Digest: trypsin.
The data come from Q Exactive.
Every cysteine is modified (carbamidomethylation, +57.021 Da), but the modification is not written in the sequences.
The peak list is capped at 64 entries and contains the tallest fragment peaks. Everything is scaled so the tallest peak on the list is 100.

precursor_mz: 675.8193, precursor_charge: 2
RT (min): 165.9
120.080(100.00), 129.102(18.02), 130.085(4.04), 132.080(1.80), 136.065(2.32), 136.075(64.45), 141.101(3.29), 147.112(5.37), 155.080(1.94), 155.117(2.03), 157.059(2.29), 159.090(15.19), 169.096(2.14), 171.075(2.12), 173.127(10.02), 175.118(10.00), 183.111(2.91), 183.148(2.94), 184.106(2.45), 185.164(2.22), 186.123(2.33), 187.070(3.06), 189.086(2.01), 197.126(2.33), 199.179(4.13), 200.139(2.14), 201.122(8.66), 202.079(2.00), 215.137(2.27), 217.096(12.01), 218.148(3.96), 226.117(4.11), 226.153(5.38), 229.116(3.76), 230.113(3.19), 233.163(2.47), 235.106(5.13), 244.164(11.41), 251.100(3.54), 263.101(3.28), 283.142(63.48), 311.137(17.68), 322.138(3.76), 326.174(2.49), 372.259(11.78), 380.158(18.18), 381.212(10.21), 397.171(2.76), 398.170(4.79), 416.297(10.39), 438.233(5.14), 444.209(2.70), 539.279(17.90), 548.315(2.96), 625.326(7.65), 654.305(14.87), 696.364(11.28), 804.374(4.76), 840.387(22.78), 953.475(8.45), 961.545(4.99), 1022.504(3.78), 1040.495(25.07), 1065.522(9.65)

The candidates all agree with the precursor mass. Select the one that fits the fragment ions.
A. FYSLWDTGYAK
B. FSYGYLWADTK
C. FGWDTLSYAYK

Answer: A
Compare the matched b and y ions: 11 for A, 4 for B and 2 for C.

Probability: 0.99
Interpreted peaks:
- 120.080: imm. F
- 136.075: imm. Y
- 283.142: a2
- 1040.495: y9
- 840.387: y7
- 380.158: b3-H2O
- 129.102: y1-H2O
- 539.279: y5
- 311.137: b2
- 159.090: imm. W
- 654.305: y6
- 381.212: y3
- 201.122: y2-NH3
- 953.475: y8
- 147.112: y1
- 438.233: y4
- 235.106: int(YA)
- 398.170: b3
- 130.085: y1-NH3
- 218.148: y2
- 322.138: int(TGY)
- 251.100: int(YS)
- 200.139: y2-H2O